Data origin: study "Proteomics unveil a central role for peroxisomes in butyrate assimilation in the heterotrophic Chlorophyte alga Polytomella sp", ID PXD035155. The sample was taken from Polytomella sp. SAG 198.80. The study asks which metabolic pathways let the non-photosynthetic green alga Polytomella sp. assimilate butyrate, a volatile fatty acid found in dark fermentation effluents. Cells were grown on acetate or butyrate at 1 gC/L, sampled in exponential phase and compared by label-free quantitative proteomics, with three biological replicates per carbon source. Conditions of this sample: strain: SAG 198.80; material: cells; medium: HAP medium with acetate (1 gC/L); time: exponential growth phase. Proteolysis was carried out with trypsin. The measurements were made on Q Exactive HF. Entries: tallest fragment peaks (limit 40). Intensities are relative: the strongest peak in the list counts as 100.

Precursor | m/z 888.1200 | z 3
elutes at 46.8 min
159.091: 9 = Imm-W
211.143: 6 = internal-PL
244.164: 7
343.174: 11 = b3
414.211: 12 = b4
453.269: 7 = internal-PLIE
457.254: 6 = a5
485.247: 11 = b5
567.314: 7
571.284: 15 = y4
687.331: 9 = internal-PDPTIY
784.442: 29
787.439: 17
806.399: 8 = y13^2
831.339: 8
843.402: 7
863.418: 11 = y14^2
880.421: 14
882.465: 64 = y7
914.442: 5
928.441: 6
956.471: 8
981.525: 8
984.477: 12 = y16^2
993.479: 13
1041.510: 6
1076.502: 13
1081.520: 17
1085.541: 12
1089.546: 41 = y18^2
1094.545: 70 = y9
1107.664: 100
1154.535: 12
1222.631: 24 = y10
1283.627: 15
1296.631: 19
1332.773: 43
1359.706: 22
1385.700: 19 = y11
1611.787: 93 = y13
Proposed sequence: GVWAAPLIENPEYKPDPTIYNFK
Reliability: secure
PTMs: none
Elemental formula: C127H184N28O35
Calculated monoisotopic mass: 2661.3479 Da
Share of listed intensity explained: 53%
Cleavages seen: 11 of 22
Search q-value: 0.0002